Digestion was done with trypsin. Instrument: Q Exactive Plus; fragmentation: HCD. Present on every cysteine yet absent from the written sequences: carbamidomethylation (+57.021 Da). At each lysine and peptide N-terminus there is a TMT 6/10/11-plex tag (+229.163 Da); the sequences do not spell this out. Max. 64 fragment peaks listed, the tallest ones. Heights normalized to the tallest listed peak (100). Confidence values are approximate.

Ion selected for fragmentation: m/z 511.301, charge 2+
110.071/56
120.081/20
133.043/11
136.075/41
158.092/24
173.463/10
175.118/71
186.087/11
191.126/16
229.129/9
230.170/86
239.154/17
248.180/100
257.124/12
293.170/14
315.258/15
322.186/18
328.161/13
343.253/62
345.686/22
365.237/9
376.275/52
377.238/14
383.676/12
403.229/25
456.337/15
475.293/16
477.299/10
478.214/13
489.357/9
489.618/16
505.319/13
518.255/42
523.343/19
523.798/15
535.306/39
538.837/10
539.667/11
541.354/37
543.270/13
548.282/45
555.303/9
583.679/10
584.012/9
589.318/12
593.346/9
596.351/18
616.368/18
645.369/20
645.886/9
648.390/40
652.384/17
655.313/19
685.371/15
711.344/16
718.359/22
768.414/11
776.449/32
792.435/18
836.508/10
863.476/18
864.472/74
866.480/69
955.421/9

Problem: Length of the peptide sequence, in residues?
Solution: It contains 7 residues.

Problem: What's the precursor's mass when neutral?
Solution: Applying (m/z − 1.00728) × 2 yields 1020.587 Da.

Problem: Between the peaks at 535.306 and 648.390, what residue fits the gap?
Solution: The residue matching the gap of 113.084 is leucine or isoleucine (L/I), residue mass 113.084.

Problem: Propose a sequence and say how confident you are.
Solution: {"FSALQAR": "98%"}

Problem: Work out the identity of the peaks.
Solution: imm. F 120.081, y1-NH3 158.092, y1 175.118, y2-NH3 229.129, cleaved tag 230.170, b1 377.238, b3 535.306, y6 645.369, b4 648.390, b5 776.449

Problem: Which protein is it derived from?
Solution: WD40 repeat-containing protein (CTHT_0069670, G0SHD8, Chaetomium thermophilum), residues 1611 to 1617.

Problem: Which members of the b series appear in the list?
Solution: b1, b3, b4 and b5.

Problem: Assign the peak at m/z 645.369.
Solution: That peak, m/z 645.369, is y6: the last 6 residues (SALQAR), charge 1+.